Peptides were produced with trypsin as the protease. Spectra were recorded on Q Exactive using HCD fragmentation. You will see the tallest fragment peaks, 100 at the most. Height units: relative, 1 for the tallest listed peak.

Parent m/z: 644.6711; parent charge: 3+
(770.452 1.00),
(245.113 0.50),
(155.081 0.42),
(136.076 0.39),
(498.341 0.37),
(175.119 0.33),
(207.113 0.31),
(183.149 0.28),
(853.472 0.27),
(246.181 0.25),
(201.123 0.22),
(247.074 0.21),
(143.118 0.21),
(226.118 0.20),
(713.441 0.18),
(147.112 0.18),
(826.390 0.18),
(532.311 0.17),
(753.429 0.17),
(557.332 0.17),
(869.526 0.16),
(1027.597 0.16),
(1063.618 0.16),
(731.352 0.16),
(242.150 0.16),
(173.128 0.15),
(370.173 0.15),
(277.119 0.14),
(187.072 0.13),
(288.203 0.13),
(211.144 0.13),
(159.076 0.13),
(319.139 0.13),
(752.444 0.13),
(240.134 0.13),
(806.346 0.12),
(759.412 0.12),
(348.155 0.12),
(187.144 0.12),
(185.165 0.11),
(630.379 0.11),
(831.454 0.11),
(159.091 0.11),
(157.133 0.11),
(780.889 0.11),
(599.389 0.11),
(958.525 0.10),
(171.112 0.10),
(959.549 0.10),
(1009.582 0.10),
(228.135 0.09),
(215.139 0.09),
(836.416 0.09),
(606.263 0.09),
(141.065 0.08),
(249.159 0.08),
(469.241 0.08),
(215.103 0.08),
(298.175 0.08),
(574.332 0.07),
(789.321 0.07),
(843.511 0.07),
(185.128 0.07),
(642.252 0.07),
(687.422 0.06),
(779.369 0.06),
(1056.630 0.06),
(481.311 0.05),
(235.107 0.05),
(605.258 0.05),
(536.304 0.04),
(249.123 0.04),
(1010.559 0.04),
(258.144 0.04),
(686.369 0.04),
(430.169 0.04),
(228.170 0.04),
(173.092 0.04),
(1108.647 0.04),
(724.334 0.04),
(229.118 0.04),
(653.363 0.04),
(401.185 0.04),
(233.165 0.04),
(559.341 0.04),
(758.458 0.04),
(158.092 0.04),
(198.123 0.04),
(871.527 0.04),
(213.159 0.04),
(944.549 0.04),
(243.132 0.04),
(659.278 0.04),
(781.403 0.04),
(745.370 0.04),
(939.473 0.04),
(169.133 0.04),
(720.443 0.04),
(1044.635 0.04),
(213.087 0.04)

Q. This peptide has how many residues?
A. 18 residues in total.

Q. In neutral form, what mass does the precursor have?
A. By the relation M = (m/z − 1.00728) × 3, M is 1930.991 Da.

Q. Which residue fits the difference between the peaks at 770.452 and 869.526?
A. The peaks are 99.074 apart, matching valine (V) with residue mass 99.068.

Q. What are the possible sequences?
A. MDIQNGFVGTVGNTPLIR
Probability correct: 99%

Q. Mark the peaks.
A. 158.092 [y1-17], 175.119 [y1], 240.134 [internal-VGT-18], 247.074 [b2], 258.144 [internal-VGT], 288.203 [y2], 319.139 [internal-NGF], 370.173 [internal-GNTP], 481.311 [y4-17], 498.341 [y4], 599.389 [y5], 642.252 [b6-17], 659.278 [b6], 713.441 [y6], 752.444 [y7-18], 753.429 [y7-17], 770.452 [y7], 789.321 [b7-17], 806.346 [b7], 869.526 [y8], 1009.582 [y10-18], 1010.559 [y10-17], 1027.597 [y10], 1108.647 [y11-18]

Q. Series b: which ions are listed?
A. b2, b6 and b7.